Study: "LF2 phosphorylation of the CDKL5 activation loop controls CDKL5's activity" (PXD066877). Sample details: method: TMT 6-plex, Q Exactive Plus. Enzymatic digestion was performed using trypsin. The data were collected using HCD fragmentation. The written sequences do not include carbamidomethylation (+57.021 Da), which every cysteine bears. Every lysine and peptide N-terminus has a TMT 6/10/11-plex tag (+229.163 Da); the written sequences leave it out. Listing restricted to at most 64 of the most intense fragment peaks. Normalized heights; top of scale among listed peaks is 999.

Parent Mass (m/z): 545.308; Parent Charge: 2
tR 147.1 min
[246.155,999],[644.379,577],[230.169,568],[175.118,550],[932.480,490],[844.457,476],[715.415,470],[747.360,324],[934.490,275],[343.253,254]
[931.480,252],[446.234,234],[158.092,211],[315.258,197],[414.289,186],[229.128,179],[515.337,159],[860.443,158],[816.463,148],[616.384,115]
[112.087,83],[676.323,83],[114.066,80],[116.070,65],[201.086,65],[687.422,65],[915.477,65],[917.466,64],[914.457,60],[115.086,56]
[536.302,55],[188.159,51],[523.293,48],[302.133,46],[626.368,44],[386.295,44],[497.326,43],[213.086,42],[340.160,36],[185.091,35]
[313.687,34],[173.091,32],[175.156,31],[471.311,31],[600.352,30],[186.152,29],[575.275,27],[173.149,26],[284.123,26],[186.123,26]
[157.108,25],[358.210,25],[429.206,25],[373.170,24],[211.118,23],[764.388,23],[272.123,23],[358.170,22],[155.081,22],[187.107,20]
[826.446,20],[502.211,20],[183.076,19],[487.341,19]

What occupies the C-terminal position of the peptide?
It is arginine (R).

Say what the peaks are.
175.118 -> y1 | 246.155 -> y2 | 446.234 -> y4 | 575.275 -> y5 | 676.323 -> y6 | 747.360 -> y7 | 343.253 -> b1 | 414.289 -> b2 | 515.337 -> b3 | 644.379 -> b4 | 715.415 -> b5 | 844.457 -> b6 | 157.108 -> y1-H2O | 158.092 -> y1-NH3 | 229.128 -> y2-NH3 | 358.170 -> y3-NH3 | 429.206 -> y4-NH3 | 497.326 -> b3-H2O | 626.368 -> b4-H2O | 826.446 -> b6-H2O | 315.258 -> a1 | 386.295 -> a2 | 487.341 -> a3 | 616.384 -> a4 | 687.422 -> a5 | 816.463 -> a6 | 536.302 -> prec-H2O 2+ | 155.081 -> internal AT-H2O | 173.091 -> internal AT | 183.076 -> internal EA-H2O | 201.086 -> internal EA | 272.123 -> internal AEA | 284.123 -> internal ATE-H2O | 302.133 -> internal ATE | 373.170 -> internal ATEA | 112.087 -> imm. R-NH3 | 230.169 -> cleaved tag

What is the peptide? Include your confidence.
LATEAEAR
Confidence in the match: high, 99%

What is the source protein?
Uncharacterized protein (CHLRE_12g511300v5, A0A2K3D2J5), residues 335 to 342.

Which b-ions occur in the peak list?
b1, b2, b3, b4, b5 and b6.

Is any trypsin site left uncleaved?
No site was missed.

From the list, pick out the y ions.
y1, y2, y4, y5, y6 and y7.